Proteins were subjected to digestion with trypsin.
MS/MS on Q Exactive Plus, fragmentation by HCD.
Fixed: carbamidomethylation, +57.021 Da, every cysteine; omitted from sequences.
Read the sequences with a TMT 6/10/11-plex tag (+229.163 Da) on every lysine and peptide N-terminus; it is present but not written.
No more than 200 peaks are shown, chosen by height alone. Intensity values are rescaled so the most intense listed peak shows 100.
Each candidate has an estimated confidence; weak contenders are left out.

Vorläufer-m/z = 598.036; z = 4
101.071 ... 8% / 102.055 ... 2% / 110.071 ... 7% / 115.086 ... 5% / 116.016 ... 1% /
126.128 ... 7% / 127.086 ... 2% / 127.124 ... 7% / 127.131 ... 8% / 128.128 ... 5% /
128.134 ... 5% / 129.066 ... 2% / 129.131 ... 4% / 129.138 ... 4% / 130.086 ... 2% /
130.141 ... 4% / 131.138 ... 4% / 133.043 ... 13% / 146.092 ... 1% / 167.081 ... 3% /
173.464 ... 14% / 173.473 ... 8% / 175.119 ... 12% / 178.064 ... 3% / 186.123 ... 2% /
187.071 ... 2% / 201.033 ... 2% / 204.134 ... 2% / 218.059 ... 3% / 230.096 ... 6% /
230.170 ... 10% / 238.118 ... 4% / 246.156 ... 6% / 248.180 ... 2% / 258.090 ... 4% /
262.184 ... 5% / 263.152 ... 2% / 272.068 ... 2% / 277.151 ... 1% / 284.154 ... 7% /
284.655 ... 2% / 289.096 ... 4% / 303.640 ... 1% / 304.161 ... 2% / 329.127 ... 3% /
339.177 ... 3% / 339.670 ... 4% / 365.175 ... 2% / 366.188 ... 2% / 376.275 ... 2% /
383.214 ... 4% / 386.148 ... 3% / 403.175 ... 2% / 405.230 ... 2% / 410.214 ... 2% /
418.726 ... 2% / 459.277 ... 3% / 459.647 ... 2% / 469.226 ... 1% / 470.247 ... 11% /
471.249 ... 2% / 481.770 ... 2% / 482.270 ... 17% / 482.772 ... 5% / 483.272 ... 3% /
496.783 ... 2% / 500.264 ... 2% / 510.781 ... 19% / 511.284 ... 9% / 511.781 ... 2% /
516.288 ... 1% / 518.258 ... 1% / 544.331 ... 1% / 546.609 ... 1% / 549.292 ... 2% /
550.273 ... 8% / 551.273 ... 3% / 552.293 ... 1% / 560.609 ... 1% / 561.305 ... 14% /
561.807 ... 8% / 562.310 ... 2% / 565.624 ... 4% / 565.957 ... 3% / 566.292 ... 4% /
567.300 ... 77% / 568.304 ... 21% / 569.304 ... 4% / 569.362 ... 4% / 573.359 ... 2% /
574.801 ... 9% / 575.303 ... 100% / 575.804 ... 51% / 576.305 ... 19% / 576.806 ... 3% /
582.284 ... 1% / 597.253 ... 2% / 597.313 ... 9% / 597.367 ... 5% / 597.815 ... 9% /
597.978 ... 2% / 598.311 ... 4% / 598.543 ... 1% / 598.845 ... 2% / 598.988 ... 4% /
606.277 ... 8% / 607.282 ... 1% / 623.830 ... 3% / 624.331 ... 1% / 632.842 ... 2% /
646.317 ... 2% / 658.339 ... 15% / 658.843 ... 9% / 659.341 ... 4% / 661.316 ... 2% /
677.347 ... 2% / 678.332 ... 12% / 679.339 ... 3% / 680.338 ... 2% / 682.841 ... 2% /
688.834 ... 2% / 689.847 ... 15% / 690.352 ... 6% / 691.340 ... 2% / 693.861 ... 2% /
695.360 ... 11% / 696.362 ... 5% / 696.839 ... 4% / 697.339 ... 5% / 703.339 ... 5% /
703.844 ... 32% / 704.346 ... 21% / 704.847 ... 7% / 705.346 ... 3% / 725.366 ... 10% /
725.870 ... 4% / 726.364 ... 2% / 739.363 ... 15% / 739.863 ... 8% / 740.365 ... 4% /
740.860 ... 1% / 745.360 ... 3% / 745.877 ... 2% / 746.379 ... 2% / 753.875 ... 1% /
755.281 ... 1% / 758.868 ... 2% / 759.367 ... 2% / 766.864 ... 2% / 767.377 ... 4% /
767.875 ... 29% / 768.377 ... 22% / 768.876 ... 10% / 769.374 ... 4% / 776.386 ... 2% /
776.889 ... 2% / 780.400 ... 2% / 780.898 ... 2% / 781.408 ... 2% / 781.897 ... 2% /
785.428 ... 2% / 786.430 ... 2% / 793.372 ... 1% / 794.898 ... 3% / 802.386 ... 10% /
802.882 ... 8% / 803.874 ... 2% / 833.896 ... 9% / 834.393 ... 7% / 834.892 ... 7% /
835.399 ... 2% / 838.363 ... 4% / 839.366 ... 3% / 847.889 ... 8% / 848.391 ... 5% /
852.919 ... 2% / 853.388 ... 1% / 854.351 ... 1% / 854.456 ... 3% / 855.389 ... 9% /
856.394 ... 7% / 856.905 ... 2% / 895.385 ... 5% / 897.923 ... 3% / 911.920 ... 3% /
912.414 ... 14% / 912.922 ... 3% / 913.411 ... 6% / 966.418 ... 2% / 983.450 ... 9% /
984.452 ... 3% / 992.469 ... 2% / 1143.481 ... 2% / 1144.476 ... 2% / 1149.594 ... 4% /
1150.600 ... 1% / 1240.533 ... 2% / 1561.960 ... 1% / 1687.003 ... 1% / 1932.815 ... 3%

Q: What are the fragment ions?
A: 101.071 = Q immonium, 102.055 = E immonium, 110.071 = H immonium, 126.128 = tag reporter, 127.124 = tag reporter, 127.131 = tag reporter, 128.128 = tag reporter, 128.134 = tag reporter, 129.066 = internal-AG, 129.131 = tag reporter, 129.138 = tag reporter, 130.141 = tag reporter, 131.138 = tag reporter, 133.043 = C(cam) immonium, 175.119 = y1, 187.071 = internal-GE, 218.059 = internal-GC, 230.096 = internal-PC-CO, 230.170 = tag ion, 246.156 = y2, 258.090 = internal-PC, 284.154 = y5++, 284.655 = y5++ isotope, 289.096 = internal-CQ, 329.127 = internal-PCA, 339.177 = y6-H2O++, 339.670 = y6-NH3++, 366.188 = y3-NH3, 383.214 = y3, 386.148 = internal-CQP, 470.247 = y4, 471.249 = y4 isotope, 482.270 = b4++, 482.772 = b4++ isotope, 483.272 = b4++ 2nd isotope, 510.781 = b5++, 511.284 = b5++ isotope, 544.331 = internal-KGE, 549.292 = y5-H2O, 550.273 = y5-NH3, 551.273 = y5-NH3 isotope, 566.292 = b6-H2O++, 567.300 = y5, 568.304 = y5 isotope, 569.304 = y5 2nd isotope, 575.303 = b6++, 575.804 = b6++ isotope, 576.305 = b6++ 2nd isotope, 576.806 = b6++ 3rd isotope, 606.277 = b3, 607.282 = b3 isotope, 623.830 = b7++, 624.331 = b7++ isotope, 677.347 = y6-H2O, 678.332 = y6-NH3, 679.339 = y6-NH3 isotope, 680.338 = y6-NH3 2nd isotope, 695.360 = y6, 696.362 = y6 isotope, 703.844 = b8++, 704.346 = b8++ isotope, 704.847 = b8++ 2nd isotope, 705.346 = b8++ 3rd isotope, 739.363 = b9++, 739.863 = b9++ isotope, 740.365 = b9++ 2nd isotope, 740.860 = b9++ 3rd isotope, 758.868 = b10-H2O++, 759.367 = b10-H2O++ isotope, 767.875 = b10++, 768.377 = b10++ isotope, 768.876 = b10++ 2nd isotope, 769.374 = b10++ 3rd isotope, 838.363 = y7-NH3, 839.366 = y7-NH3 isotope, 847.889 = b11++, 848.391 = b11++ isotope, 855.389 = y7, 856.394 = y7 isotope, 895.385 = y8-NH3, 911.920 = b12++, 912.414 = y8, 913.411 = y8 isotope, 966.418 = y9-NH3, 983.450 = y9, 984.452 = y9 isotope, 1143.481 = y10, 1144.476 = y10 isotope, 1149.594 = b6, 1150.600 = b6 isotope, 1240.533 = y11

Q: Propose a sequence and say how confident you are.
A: TCDKGEPCAGCQPSHAR (prob. 0.99)